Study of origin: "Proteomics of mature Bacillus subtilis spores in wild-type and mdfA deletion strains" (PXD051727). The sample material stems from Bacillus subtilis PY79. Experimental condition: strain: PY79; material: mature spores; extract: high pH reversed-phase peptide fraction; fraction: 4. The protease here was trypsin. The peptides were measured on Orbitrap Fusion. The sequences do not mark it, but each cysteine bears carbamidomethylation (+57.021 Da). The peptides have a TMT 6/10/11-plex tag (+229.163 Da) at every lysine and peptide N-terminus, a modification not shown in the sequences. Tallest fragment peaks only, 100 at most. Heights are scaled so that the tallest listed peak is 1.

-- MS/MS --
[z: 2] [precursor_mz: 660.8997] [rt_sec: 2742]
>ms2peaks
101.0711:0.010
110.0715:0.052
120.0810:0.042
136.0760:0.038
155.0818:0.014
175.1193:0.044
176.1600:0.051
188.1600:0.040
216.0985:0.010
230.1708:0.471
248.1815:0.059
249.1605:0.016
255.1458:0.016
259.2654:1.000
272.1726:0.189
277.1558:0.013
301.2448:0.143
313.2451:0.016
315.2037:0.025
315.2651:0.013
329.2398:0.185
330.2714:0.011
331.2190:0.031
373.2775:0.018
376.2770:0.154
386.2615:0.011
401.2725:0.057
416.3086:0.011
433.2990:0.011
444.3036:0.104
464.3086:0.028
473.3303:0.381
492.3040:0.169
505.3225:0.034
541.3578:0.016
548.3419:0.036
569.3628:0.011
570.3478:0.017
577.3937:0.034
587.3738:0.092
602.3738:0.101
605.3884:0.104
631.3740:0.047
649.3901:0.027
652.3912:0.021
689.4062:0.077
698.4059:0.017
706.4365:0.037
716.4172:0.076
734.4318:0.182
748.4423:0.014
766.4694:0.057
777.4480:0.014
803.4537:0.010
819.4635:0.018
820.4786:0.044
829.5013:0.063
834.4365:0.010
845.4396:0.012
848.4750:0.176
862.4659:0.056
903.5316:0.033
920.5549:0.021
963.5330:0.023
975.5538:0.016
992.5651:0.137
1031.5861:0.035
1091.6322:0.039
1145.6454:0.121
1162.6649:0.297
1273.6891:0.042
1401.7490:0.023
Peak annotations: y_1 +K (376.2770); y_2 +P (473.3303); y_3 +N (587.3738); y_4 +E (716.4172); y_5 +L (829.5013); y_6 +Y (992.5651); b_1 +V (329.2398); b_2 +Y (492.3040); b_3 +L (605.3884); b_4 +E (734.4318); b_5 +N (848.4750); y_3-H2O (569.3628); y_3-NH3 (570.3478); y_4-H2O (698.4059); a_1 (301.2448); a_2 (464.3086); a_3 (577.3937); a_4 (706.4365); a_5 (820.4786); precursor-NH3++ (652.3912); imm. Y (136.0760); intact tag (230.1708)
Matches:
1) VYLENPK (99%)
Mods: only the fixed ones; Formula: C56[13C]8H103N11[15N]2O16; Calculated monoisotopic mass: 1319.7855 Da; Mass error: -0.5 ppm; Intensity explained: 46%; Bond coverage: 6 of 6; From protein: Sporulation protein YdcC (ydcC, P96619); Organism: Bacillus subtilis; Precursor neutral mass: 1319.785 Da